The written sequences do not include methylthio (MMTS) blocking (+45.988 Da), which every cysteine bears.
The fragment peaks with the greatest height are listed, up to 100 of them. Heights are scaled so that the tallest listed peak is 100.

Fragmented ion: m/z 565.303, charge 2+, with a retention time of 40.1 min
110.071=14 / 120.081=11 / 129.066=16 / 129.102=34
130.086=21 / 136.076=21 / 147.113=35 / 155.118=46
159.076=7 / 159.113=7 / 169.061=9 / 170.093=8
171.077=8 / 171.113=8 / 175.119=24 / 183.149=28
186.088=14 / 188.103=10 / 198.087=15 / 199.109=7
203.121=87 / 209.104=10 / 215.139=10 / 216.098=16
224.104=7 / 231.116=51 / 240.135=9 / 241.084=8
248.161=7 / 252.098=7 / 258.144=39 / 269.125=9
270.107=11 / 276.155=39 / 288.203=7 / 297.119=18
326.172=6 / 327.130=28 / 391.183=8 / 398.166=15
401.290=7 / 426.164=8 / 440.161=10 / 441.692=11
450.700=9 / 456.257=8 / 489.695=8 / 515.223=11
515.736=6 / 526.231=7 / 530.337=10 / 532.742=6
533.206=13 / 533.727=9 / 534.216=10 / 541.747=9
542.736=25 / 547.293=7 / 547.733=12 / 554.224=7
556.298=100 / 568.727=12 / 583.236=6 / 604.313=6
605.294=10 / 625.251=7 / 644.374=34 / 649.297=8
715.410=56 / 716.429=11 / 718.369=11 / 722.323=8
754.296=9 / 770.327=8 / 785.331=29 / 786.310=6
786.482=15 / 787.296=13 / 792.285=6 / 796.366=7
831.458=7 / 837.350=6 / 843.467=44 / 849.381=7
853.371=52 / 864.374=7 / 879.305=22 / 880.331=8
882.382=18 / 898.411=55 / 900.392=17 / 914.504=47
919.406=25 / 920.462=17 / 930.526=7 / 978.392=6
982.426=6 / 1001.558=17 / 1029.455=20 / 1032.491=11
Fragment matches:
mz,ion
175.119,y1 +R
288.203,y2 +L
401.290,y3 +L
644.374,y5 +NE
715.410,y6 +A
843.467,y8 +GA
914.504,y9 +A
216.098,b2 +QS
198.087,b2-H2O
269.125,b3-H2O
270.107,b3-NH3
327.130,b4-NH3
398.166,b5-NH3
188.103,a2
556.298,p-H2O^2
Best candidate: QSAGAANELLR - 0.99
Molecular formula: C46H80N16O17; Share of listed intensity explained: 25%; Bonds covered: 7 of 10; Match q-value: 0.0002; Observed mass: 1128.591 Da; Stretches of unproven order: Q1-S2, G4-A5, N7-E8

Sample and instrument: The sample under study is from Rattus norvegicus. Sample details: strain: BXH6 recombinant inbred; material: liver; genotype: Tuft1 nonsense mutant. For digestion, trypsin was used. The mass spectrometer used was Orbitrap Exploris 480, with HCD as the fragmentation method.